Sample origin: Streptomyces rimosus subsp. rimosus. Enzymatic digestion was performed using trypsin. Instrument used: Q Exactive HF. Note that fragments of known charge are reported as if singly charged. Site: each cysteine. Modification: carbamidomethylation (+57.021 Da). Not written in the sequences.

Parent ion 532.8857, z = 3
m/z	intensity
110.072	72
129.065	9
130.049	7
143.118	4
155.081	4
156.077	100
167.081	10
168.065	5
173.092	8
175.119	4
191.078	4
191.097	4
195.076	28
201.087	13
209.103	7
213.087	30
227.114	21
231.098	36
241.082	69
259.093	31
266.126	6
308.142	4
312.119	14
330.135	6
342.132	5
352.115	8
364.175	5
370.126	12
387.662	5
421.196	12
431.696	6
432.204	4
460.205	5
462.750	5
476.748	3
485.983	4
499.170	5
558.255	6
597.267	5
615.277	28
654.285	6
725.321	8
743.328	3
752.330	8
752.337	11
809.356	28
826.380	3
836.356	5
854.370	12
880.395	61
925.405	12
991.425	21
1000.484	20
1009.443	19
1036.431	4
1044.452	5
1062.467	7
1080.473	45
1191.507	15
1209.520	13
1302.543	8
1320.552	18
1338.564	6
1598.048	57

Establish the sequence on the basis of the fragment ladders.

The neutral mass is 1595.635 Da for the 3+ precursor at m/z 532.8857.

Here is the y series, read from the C-terminus and starting from water plus a proton (19.018):
y1 156.077: +137.059 = H
y2 227.114: +71.037 = A
y3 364.175: +137.061 = H
y4 421.196: +57.021 = G
y5 558.255: +137.059 = H
y6 615.277: +57.022 = G
y7 752.337: +137.060 = H
y8 809.356: +57.019 = G
y9 880.395: +71.039 = A
y10 1009.443: +129.048 = E
y11 1080.473: +71.030 = A
y12 1209.520: +129.047 = E
y13 1338.564: +129.044 = E
Beyond the last y ion, up to the whole peptide (MH+): 258.08 = perhaps E + E

What the steps support is (258.08 Da)EEAEAGHGHGHAH; they leave the rest open.

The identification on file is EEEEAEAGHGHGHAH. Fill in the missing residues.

EE weighs 258.085, for the gap of 258.08.
Its calculated mass is 1595.635 Da, and the precursor gives 1595.635.

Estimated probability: 0.99
Explained peaks: 110.072 H immonium, 129.065 internal AG, 156.077 y1, 173.092 internal EA-CO, 201.087 internal EA, 209.103 y2-H2O, 227.114 y2, 231.098 a2, 241.082 b2-H2O, 259.093 b2, 266.126 internal AGH, 308.142 y6 2+, 364.175 y3, 370.126 b3-H2O, 421.196 y4, 499.170 b4-H2O, 558.255 y5, 615.277 y6, 752.337 y7, 809.356 y8, 880.395 y9, 991.425 y10-H2O, 1009.443 y10, 1062.467 y11-H2O, 1080.473 y11, 1191.507 y12-H2O, 1209.520 y12, 1320.552 y13-H2O, 1338.564 y13